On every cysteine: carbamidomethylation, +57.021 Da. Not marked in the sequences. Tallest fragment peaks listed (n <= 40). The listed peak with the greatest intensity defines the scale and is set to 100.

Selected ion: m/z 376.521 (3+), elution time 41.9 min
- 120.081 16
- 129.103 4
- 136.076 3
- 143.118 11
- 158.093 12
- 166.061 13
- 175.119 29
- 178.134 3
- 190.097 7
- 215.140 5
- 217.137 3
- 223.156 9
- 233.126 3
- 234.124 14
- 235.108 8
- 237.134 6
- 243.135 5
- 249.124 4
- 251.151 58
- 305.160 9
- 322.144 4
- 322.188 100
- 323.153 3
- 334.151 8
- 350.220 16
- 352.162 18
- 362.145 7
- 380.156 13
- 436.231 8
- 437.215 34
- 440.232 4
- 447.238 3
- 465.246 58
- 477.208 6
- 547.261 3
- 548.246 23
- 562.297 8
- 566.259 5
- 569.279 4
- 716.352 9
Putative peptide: LVHDPEFDR [moderate, 70%]; alternatively LHVDPEFDR [very weak, 25%]; alternatively LVHDPEDFR [very weak, 5%]
These differ by one swap of neighbours.
Ion assignments (best match):
- 120.081 16 (imm. F)
- 129.103 4 (none)
- 136.076 3 (none)
- 143.118 11 (none)
- 158.093 12 (y1-NH3)
- 166.061 13 (none)
- 175.119 29 (y1)
- 178.134 3 (none)
- 190.097 7 (none)
- 215.140 5 (none)
- 217.137 3 (none)
- 223.156 9 (none)
- 233.126 3 (b4++)
- 234.124 14 (none)
- 235.108 8 (none)
- 237.134 6 (none)
- 243.135 5 (none)
- 249.124 4 (none)
- 251.151 58 (none)
- 305.160 9 (none)
- 322.144 4 (none)
- 322.188 100 (none)
- 323.153 3 (y5-H2O++)
- 334.151 8 (none)
- 350.220 16 (b3)
- 352.162 18 (VHD internal)
- 362.145 7 (none)
- 380.156 13 (none)
- 436.231 8 (none)
- 437.215 34 (y3)
- 440.232 4 (none)
- 447.238 3 (b4-H2O)
- 465.246 58 (b4)
- 477.208 6 (none)
- 547.261 3 (none)
- 548.246 23 (y4-H2O)
- 562.297 8 (b5)
- 566.259 5 (y4)
- 569.279 4 (none)
- 716.352 9 (none)

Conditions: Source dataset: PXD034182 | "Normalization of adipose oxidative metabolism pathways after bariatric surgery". The sample comes from Homo sapiens. Sample conditions: material: subcutaneous abdominal adipose tissue; clinical group: morbid obesity; time: baseline (at surgery). The protein sample was treated with trypsin for digestion. Setup: Q Exactive HF, HCD.